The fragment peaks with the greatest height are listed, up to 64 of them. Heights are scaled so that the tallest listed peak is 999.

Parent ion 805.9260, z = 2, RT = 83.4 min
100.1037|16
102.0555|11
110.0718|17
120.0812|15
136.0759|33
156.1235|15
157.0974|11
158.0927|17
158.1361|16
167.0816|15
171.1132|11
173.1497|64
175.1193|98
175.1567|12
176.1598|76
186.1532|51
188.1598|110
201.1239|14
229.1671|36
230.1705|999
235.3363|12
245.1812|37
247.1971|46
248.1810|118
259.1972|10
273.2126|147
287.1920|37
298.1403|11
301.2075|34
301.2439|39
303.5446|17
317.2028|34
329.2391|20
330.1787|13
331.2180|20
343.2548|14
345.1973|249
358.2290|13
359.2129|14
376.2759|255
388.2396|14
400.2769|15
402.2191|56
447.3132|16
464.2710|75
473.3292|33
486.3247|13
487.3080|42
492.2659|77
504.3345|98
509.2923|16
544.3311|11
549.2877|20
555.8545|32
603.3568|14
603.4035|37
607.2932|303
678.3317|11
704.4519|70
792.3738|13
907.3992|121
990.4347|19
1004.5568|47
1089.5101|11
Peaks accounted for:
y1 376.2759
y2 504.3345
y3 603.4035
y4 704.4519
y7 1004.5568
b1 345.1973
b2 492.2659
b3 607.2932
b4 678.3317
b5 792.3738
b6 907.3992
y2-H2O 486.3247
y2-NH3 487.3080
b7-H2O 990.4347
b8-H2O 1089.5101
a1 317.2028
a2 464.2710
imm. F 120.0812
intact tag 230.1705
Proposed peptide: [+229.1629]-DFDANDTVQK[+229.1629]
Confidence in the match: firm, 99%
Mods: a TMT 6/10/11-plex tag on the N-terminus and a TMT 6/10/11-plex tag on K10 | Molecular formula: C64[13C]8H113N15[15N]2O24 | Precursor mass error: +1.3 ppm | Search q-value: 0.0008 | Measured neutral mass: 1609.837 Da

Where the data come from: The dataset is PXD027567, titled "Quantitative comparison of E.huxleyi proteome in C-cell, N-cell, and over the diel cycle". The material is from Emiliania huxleyi. Peptides were produced with trypsin as the protease. The fragmentation method was HCD, and the measurements were made on Q Exactive HF.